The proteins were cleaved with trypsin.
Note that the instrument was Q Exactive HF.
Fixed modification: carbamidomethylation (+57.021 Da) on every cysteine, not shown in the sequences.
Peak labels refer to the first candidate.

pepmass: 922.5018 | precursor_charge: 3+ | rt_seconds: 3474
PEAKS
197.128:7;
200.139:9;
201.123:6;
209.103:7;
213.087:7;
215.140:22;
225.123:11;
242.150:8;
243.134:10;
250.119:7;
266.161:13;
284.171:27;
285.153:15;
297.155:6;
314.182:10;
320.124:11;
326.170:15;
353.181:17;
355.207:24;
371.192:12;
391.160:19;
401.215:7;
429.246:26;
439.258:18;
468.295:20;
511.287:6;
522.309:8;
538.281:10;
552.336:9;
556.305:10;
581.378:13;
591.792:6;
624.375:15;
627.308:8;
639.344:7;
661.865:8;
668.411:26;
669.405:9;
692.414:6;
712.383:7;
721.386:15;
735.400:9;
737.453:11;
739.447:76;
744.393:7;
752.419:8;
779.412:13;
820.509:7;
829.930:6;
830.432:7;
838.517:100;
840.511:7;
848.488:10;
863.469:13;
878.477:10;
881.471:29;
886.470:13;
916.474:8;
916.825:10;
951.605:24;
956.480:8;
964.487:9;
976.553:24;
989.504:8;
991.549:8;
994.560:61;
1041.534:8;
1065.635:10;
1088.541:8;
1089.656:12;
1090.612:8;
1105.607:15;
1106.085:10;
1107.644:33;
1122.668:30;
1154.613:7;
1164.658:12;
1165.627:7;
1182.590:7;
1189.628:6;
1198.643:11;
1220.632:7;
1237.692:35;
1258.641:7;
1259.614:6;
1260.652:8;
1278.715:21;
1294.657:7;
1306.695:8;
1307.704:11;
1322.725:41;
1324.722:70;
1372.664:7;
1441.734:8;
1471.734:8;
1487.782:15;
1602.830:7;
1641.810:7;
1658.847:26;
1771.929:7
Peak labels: 838.52 (y8), 739.45 (y7), 1324.72 (y13), 994.56 (b9), 1237.69 (y12), 1107.64 (b10), 1122.67 (y11), 881.47 (b8), 284.17 (y2), 668.41 (y6), 1658.85 (y16), 951.61 (y9), 355.21 (y3), 976.55 (b9-H2O), 215.14 (a2), 1278.72 (b12), 468.30 (y4), 439.26 (int PDLI), 353.18 (b3-H2O), 326.17 (int PDL), 1105.61 (y21++), 721.39 (b13++), 1487.78 (y14), 886.47 (y17++), 863.47 (b8-H2O), 266.16 (y2-H2O), 581.38 (y5), 1164.66 (b11), 371.19 (b3), 225.12 (b2-H2O), 1307.70 (y13-NH3), 1065.64 (y10), 314.18 (int QGK), 243.13 (b2), 556.31 (b5), 916.83 (precursor-NH3+++), 552.34 (int PDLII), 964.49 (b18++), 735.40 (y14-H2O++), 1306.70 (y13-H2O), 242.15 (int LQ), 1090.61 (b10-NH3), 209.10 (int AH), 830.43 (y16++ iso1), 1641.81 (y16-NH3), 1771.93 (y17), 712.38 (b13-H2O++), 213.09 (int PD), 744.39 (y14++), 820.51 (y8-H2O), 1189.63 (y23-NH3++), 201.12 (int SL), 829.93 (y16++)
Peptide call: ELQGKPDLIIGNYSDGNIVASLLAHK - 70%; alternatively ELQGKPDLIIGNYSDGNLVASLLAHK - 30%
Neutral mass: 2764.484 Da